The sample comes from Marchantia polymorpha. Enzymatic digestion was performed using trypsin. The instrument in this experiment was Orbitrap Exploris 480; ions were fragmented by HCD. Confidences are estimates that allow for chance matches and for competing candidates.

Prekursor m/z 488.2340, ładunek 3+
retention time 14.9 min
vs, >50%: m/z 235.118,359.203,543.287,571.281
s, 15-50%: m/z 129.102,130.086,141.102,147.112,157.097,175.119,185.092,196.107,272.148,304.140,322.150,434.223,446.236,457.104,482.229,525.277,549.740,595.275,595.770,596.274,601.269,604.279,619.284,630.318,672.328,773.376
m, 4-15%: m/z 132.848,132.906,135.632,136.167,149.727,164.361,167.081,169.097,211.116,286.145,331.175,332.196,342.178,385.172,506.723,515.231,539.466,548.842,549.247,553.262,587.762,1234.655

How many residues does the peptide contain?
It has 14 residues.

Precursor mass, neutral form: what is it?
M = (m/z − 1.00728) × 3 = 1461.680 Da.

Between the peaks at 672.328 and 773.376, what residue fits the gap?
Delta = 101.048; match: threonine (T) (residue mass 101.048).

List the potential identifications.
HPSPAEATTHESAK
Confidence in the match: 99%
Next best: none found

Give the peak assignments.
147.112 y1
434.223 y4
571.281 y5
286.145 y5^2
672.328 y6
773.376 y7
235.118 b2
322.150 b3
619.284 b6
129.102 y1-H2O
130.086 y1-NH3
304.140 b3-H2O
601.269 b6-H2O
482.229 p-H2O^3
385.172 int. SPAE
553.262 int. PSPAEA

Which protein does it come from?
C2H2-type domain-containing protein (AXG93_93s1050, A0A176WS62), residues 322 to 335; the same sequence is also encoded elsewhere (other genes: 1).

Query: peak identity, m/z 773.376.
That peak, m/z 773.376, is y7: the last 7 residues (TTHESAK), charge 1+.

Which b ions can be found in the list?
b2, b3 and b6.